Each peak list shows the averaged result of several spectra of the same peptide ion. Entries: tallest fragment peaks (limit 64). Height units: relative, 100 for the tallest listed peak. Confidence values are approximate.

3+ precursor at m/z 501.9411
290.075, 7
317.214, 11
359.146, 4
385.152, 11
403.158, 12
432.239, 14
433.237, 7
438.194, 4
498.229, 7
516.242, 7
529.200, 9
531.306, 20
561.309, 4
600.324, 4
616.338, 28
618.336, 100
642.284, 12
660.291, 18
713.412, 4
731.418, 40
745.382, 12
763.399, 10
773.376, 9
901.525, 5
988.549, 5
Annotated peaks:
- y3 +GLK, 317.214
- y4 +D, 432.239
- y5 +V, 531.306
- y6 +S, 618.336
- y7 +L, 731.418
- y9 +GL, 901.525
- y10 +S, 988.549
- b2 +EC[+57.0215], 290.075
- b3 +I, 403.158
- b4 +L, 516.242
- b6 +SG, 660.291
- b7 +L, 773.376
- y6-H2O, 600.324
- y7-H2O, 713.412
- b3-H2O, 385.152
- b4-H2O, 498.229
- b6-H2O, 642.284
- a7, 745.382
- int(SVDG), 359.146
- y4 M+1, 433.237
Top candidate: EC[+57.0215]ILSGLLSVDGLK - 99%
Modified residues: carbamidomethylation on C2
Elemental formula: C65H114N16O22S
Monoisotopic mass: 1502.8014 Da
Explained intensity: 85%

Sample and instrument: Sample origin: Zea mays. Fragmentation was carried out by CID.